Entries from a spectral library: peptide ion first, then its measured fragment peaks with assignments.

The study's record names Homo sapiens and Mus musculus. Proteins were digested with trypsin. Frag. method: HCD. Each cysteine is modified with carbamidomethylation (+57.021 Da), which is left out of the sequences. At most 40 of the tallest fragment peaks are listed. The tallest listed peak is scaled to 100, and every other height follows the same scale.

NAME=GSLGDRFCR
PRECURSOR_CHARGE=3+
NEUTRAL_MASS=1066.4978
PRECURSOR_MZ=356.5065
• 112.087;5 immonium R-NH3
• 115.086;2
• 117.065;16 a2
• 120.081;5 immonium F
• 127.050;3 b2-H2O
• 129.102;8
• 136.076;5
• 145.061;12 b2
• 147.113;3
• 155.118;2
• 158.092;3 y1-NH3
• 173.055;2 int GD
• 173.128;16 int SL-CO
• 175.119;9 y1
• 183.112;2 int SL-H2O
• 201.123;4 int SL
• 212.139;4
• 240.134;3 b3-H2O
• 319.663;17 y4++
• 330.823;2
• 335.149;4 y2
• 350.504;3 prec-H2O+++
• 377.176;4 y5++
• 397.176;3 y6-NH3++
• 405.687;100 y6++
• 406.252;2
• 453.718;4 y7-NH3++
• 462.228;55 y7++
• 482.220;6 y3
• 483.217;3
• 496.739;3 y8-H2O++
• 505.746;4 y8++
• 529.305;2
• 597.316;3
• 621.293;3 y4-NH3
• 654.270;2
• 680.378;3
• 767.358;2
• 793.345;11 y6-NH3
• 1068.920;2
END
ID confidence: almost certain, 99%